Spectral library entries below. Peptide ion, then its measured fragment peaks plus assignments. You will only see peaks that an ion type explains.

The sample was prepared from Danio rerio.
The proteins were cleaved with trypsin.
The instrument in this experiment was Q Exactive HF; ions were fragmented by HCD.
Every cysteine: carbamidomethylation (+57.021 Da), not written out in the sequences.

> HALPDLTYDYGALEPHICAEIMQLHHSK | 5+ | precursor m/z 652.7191
209.104	21	b2
221.091	8	internal-YG
235.119	15	internal-PH
242.149	10	internal-QL
243.133	9	internal-LE
251.103	56	internal-YD-CO
279.097	42	internal-YD
292.131	9	internal-YGA
304.177	16	b3-H2O
322.188	26	b3
336.120	15	internal-DYG
365.700	21	b7-H2O^2
371.201	21	y3
374.702	14	b7^2
380.147	11	internal-TYD
407.156	12	internal-DYGA
447.227	7	b8-H2O^2
508.259	13	y4
534.267	50	b5
567.617	30	y14^3
621.354	8	y5
647.350	54	b6
672.001	15	y17^3
691.013	35	y18^3
708.316	7	internal-PHICAE
730.388	64	b7-H2O
745.365	16	y19^3
748.401	40	b7
802.394	12	y13^2
841.919	10	y14-H2O^2
850.924	100	y14^2
880.445	17	y7
906.436	13	y15-H2O^2
915.438	19	y15^2
971.987	26	y16^2
1007.508	12	y17^2
1026.489	37	b9
1036.014	36	y18^2
1353.635	12	y11
Reliability: 0.99

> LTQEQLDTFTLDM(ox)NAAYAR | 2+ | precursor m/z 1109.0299
246.157	58	y2
258.110	45	internal-QE
325.188	36	b3-H2O
409.220	55	y3
472.242	26	b4
480.260	37	y4
600.299	31	b5
713.381	32	b6
927.399	72	y8
1040.492	59	y9
1077.533	36	y10-CH4SO
1141.529	100	y10
1288.601	81	y11
1389.652	59	y12
1504.655	75	y13
1617.757	44	y14
Reliability: 0.99

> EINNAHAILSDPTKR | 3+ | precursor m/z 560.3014
175.119	21	y1
209.103	13	internal-AH
215.139	60	a2
225.124	11	b2-H2O
229.093	6	internal-NN
243.134	6	b2
251.161	51	y4^2
339.167	7	b3-H2O
352.188	6	y6^2
404.260	9	y3
437.190	6	internal-NNAH
500.791	5	y9^2
501.315	100	y4
524.242	6	b5-H2O
554.296	15	prec-H2O^3
569.322	17	y10^2
604.839	6	y11^2
616.340	10	y5
661.307	8	b6-H2O
661.864	10	y12^2
703.369	31	y6
718.883	44	y13^2
732.341	19	b7-H2O
816.452	23	y7
845.423	22	b8-H2O
929.539	11	y8
1000.576	13	y9
1137.626	5	y10
Reliability: 0.99

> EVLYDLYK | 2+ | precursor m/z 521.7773
147.113	20	y1
201.124	69	a2
229.119	24	b2
310.175	32	y2
392.185	29	internal-LYD
423.260	24	y3
538.287	60	y4
701.350	100	y5
814.432	55	y6
Reliability: 0.99